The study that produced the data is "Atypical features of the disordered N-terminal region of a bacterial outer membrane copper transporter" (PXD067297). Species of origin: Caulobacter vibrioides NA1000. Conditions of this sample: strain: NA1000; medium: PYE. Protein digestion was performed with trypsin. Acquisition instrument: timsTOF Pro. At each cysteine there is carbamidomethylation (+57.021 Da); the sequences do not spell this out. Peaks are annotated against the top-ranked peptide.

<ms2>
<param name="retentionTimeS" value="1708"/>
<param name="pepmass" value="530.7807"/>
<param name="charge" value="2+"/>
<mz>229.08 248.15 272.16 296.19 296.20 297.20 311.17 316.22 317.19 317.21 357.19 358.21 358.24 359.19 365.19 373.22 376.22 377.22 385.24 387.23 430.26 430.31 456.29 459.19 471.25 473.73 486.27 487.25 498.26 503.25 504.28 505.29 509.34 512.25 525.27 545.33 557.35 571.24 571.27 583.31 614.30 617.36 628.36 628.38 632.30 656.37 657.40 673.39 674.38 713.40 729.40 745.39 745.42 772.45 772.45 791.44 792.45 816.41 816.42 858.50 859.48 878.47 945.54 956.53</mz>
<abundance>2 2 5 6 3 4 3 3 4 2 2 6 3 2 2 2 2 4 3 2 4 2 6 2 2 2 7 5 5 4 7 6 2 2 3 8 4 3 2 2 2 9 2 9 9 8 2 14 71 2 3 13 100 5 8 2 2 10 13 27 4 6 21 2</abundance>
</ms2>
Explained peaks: 745.39 y7, 816.42 y8, 632.30 y6, 503.25 y5, 317.19 y3, 614.30 y6-H2O
Proposed peptide: MIALEADAAR (prob. 90%)
PTMs: none | Monoisotopic mass: 1059.5383 Da | Mass error: +8.1 ppm | Explained intensity: 9% | Backbone bonds with an ion: 5 of 9 | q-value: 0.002 | Order taken from the database: M1-I2, A6-D7, A8-R10
Likely also present: LSIAGIQQTK (2+, m/z 529.81): 385.24 b4, 504.28 y4, 617.36 y5, 674.38 y6, 745.42 y7, 858.50 y8, 945.54 y9